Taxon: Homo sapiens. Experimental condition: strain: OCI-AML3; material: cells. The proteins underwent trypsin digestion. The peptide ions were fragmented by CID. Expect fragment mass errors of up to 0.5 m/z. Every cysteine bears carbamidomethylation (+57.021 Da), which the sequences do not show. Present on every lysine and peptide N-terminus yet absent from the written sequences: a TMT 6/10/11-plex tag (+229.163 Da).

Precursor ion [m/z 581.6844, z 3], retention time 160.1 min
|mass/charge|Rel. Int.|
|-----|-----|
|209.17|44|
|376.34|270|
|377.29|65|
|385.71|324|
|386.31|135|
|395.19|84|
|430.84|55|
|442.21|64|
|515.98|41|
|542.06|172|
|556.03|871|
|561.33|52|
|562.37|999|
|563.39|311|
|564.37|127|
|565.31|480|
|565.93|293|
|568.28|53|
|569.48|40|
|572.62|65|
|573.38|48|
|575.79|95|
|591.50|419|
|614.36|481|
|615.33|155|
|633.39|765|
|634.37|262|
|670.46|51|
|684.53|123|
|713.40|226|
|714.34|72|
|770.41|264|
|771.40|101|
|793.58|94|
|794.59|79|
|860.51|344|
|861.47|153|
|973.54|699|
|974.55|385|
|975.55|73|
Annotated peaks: 376.34 [y1], 562.37 [y2], 633.39 [y3], 770.41 [y4], 385.71 [y4^2], 442.21 [y5^2], 515.98 [y6^2], 565.31 [y7^2], 386.31 [b2], 614.36 [b4], 713.40 [b5], 860.51 [b6], 430.84 [b6^2], 973.54 [b7], 556.03 [b8^2], 591.50 [b9^2], 684.53 [b10^2], 670.46 [y9-18^2], 575.79 [p-18^3], 377.29 [y1 13C], 563.39 [y2 13C], 634.37 [y3 13C], 714.34 [b5 13C], 771.40 [y4 13C], 861.47 [b6 13C], 974.55 [b7 13C]
Matches:
1) GVIDVFLHAWK: 99%
Formula: C79[13C]8H133N17[15N]2O18
Precursor error: +1.6 ppm
Share of listed intensity explained: 85%
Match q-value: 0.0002
Source protein: Endoplasmic reticulum mannosyl-oligosaccharide 1,2-alpha-mannosidase (MAN1B1, Q9UKM7)
Stretches of unproven order: G1-V2, I3-D4